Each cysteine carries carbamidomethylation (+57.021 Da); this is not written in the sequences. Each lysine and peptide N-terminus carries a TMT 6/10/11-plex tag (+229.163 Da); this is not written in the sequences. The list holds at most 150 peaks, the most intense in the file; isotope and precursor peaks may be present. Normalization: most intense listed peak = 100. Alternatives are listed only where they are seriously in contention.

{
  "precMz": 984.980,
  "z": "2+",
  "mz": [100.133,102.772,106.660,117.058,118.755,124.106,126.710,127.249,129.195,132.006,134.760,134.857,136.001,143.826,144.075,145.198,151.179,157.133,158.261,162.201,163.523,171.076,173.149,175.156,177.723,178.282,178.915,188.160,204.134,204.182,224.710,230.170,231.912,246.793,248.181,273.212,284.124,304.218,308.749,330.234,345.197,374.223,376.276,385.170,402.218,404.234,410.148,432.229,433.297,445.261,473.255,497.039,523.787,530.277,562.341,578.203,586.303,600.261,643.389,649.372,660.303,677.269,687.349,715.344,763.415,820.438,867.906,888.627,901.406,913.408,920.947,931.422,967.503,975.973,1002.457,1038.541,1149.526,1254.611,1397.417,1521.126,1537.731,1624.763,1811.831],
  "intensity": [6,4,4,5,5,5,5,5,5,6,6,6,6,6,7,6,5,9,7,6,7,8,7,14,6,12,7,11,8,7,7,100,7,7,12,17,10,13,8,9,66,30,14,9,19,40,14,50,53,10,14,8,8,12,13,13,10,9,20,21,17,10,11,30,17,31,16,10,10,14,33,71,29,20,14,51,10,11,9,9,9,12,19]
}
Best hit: DSPGETDAFGNSEGK, probability 99%
Elemental formula: C77[13C]8H131N19[15N]2O32
Intensity explained: 56%
Bond coverage: 12 of 14
Order not shown by the fragments: P3-G4, T6-D7
Ions assigned: y(1) 376.276; y(2) 433.297; y(3) 562.341; y(4) 649.372; y(5) 763.415; y(6) 820.438; y(7) 967.503; y(8) 1038.541; y(10) 1254.611; y(13) 1537.731; y(14) 1624.763; b(1) 345.197; b(2) 432.229; b(4) 586.303; b(5) 715.344; b(7) 931.422; b(8) 1002.457; b(9) 1149.526; b(7)-H2O 913.408; a(2) 404.234; a(5) 687.349; precursor-H2O^2 975.973; int. PGE 284.124; int. PGET 385.170; tag ion 230.170

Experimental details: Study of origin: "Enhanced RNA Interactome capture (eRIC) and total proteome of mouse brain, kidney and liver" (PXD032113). Derived from Mus musculus. Sample conditions: strain: C57BL/6J; genotype: wild type. Protein digestion was performed with trypsin. For these measurements the instrument was Orbitrap Fusion Lumos.